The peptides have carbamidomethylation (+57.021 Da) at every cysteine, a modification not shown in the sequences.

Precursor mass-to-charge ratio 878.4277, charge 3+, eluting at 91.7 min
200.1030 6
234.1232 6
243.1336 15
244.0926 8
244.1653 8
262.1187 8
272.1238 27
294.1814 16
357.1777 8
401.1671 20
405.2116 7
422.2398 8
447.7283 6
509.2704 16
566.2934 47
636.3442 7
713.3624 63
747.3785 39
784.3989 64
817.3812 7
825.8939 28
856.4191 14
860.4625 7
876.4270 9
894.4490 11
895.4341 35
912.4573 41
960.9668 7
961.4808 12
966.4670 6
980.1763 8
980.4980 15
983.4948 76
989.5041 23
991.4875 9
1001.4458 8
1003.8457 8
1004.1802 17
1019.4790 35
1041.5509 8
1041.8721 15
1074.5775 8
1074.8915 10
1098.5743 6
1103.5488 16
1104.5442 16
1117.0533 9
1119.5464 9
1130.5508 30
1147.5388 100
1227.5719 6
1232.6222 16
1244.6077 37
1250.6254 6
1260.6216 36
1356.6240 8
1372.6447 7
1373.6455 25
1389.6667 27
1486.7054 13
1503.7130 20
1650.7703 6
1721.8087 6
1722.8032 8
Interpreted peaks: 294.1814 [y2], 422.2398 [y3], 509.2704 [y4], 566.2934 [y5], 713.3624 [y6], 784.3989 [y7], 912.4573 [y8], 983.4948 [y9], 1244.6077 [y11], 1373.6455 [y12], 1117.0533 [y19++], 272.1238 [b2], 401.1671 [b3], 856.4191 [b7], 1019.4790 [b8], 1147.5388 [b9], 1260.6216 [b10], 1389.6667 [b11], 1503.7130 [b12], 1650.7703 [b13], 825.8939 [b13++], 1721.8087 [b14], 960.9668 [b16++], 405.2116 [y3-NH3], 894.4490 [y8-H2O], 895.4341 [y8-NH3], 447.7283 [y8-H2O++], 966.4670 [y9-NH3], 1227.5719 [y11-NH3], 1356.6240 [y12-NH3], 1372.6447 [b11-NH3], 817.3812 [b13-NH3++], 991.4875 [a8], 1119.5464 [a9], 1232.6222 [a10], 200.1030 [AQ internal], 234.1232 [NF-CO internal], 243.1336 [IE internal], 244.0926 [EN internal], 262.1187 [NF internal], 357.1777 [IEN internal], 747.3785 [PRTTYQ internal], 1722.8032 [b14 isotope]
ID: (carb)-DIEPRTTYQIENFAQAFGSQFK
Conf.: 99%
Other possibilities: none found
Modifications: carbamylation on the N-terminus; Elemental formula: C118H173N31O38; Precursor error: +2.1 ppm; Explained intensity: 79%; Bonds covered: 16 of 21; Protein match: Zinc finger protein 281 (ZNF281, Q9Y2X9); Protein positions: 819-840; Protein's organism: Homo sapiens; Neutral mass: 2632.261 Da

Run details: The sample is from Homo sapiens. The sample: strain: U2OS; treatment: hydroxyurea; time: 24 h; extract: His10-SUMO-2 conjugate purification (denaturing). Protease for the digest: trypsin. Fragmentation technique: HCD.